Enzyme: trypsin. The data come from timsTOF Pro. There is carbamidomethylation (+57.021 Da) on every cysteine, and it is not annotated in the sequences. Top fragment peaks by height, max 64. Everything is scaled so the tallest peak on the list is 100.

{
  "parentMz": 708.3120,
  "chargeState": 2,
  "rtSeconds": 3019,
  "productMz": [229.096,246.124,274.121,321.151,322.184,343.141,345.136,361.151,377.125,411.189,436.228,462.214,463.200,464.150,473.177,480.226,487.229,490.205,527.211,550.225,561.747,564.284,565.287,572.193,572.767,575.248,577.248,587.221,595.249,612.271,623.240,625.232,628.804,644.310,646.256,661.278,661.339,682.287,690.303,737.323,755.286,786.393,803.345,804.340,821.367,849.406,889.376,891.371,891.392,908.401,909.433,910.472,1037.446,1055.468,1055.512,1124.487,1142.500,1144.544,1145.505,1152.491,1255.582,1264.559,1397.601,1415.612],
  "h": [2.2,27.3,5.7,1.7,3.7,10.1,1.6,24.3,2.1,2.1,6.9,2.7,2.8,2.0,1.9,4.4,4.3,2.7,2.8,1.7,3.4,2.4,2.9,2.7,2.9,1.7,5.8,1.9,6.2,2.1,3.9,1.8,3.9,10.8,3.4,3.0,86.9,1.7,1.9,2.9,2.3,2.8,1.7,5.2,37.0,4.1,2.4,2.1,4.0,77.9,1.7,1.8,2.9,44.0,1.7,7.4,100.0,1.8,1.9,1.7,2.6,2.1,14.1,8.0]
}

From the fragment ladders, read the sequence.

The uncharged mass of the precursor at m/z 708.3120 (2+) is 1414.609 Da.

Starting from water plus a proton (19.018), the y series reads from the C-terminus:
y2 322.184: +303.166 = a gap, perhaps F + R
y3 436.228: +114.044 = N
y4 564.284: +128.056 = Q
y5 661.339: +97.055 = P
y6 821.367: +160.028 = C(+57.02)
y7 908.401: +87.034 = S
y8 1055.468: +147.067 = F
y9 1142.500: +87.032 = S
y10 1255.582: +113.082 = L/I
Subtract the last y ion from the whole peptide (MH+): 160.03 = C(+57.02)

b series, N-terminal residue first, counted from a proton (1.007):
b2 274.121: +273.114 = a gap, perhaps C(+57.02) + L/I, or S + W
b3 361.151: +87.030 = S
b5 595.249: +234.098 = a gap, perhaps A + Y, or F + S, or H + P
b6 755.286: +160.037 = C(+57.02)

The steps fix CLSFSCPQN<303.166>, where a mass stands for residues that they leave open. L stands for leucine or isoleucine, which have the same mass.

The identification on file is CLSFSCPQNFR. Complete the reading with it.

303.166: FR, 303.170 by calculation
Whole peptide: calculated 1414.612 Da, measured 1414.609.

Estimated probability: 99%
What each peak is: y2 322.184 | y3 436.228 | y4 564.284 | y5 661.339 | y6 821.367 | y6²⁺ 411.189 | y7 908.401 | y8 1055.468 | y9 1142.500 | y10 1255.582 | b2 274.121 | b3 361.151 | b5 595.249 | b6 755.286 | y5-NH3 644.310 | y6-NH3 804.340 | y7-NH3 891.371 | y9-H2O 1124.487 | b3-H2O 343.141 | b4-H2O 490.205 | a2 246.124 | p 1415.612 | internal-SCPQ 473.177 | internal-PQNF 487.229